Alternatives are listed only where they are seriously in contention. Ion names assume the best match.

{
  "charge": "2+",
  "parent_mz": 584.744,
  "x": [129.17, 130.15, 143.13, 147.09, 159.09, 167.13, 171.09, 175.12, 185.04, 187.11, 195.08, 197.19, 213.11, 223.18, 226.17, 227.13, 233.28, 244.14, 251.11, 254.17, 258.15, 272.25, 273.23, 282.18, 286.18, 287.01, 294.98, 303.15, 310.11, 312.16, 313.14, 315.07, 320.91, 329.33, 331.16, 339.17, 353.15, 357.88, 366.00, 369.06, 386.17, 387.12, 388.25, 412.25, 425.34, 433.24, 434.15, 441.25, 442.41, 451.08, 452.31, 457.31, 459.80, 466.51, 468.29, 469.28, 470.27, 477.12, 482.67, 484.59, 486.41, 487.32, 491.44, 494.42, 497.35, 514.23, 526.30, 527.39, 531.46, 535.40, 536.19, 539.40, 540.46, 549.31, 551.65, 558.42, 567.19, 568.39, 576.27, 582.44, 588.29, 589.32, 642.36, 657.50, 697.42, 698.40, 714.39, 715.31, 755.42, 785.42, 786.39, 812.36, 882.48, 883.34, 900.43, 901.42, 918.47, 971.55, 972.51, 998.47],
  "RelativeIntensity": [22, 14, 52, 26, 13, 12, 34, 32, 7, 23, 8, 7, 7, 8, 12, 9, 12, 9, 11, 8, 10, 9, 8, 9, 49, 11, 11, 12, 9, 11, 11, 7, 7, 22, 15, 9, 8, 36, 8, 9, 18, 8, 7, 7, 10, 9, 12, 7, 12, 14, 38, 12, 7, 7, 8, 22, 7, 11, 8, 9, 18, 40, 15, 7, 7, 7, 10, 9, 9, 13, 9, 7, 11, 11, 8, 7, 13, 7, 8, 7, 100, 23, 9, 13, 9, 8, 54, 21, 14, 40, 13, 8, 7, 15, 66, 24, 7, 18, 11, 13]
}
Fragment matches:
588.29 → y5
900.43 → y7-H3PO4
143.13 → a2
171.09 → b2
147.09 → y1
901.42 → y7-H3PO4 13C
589.32 → y5 13C
129.17 → y1-H2O
971.55 → y8-H3PO4
386.17 → a3
755.42 → y6
998.47 → y7
303.15 → y2
972.51 → y8-H3PO4 13C
Best candidate: VAY(+79.97)S(+79.97)LDGRK
Reliability: 99%
Cleavages seen: 5 of 8; Protein: Lactadherin (Mfge8, P21956); Position in protein: 238-246; Taxon: Mus musculus; Neutral mass: 1167.473 Da

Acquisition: The sample is from Mus musculus. Instrument used: Orbitrap Fusion Lumos. Expect fragment mass errors of up to 0.5 m/z.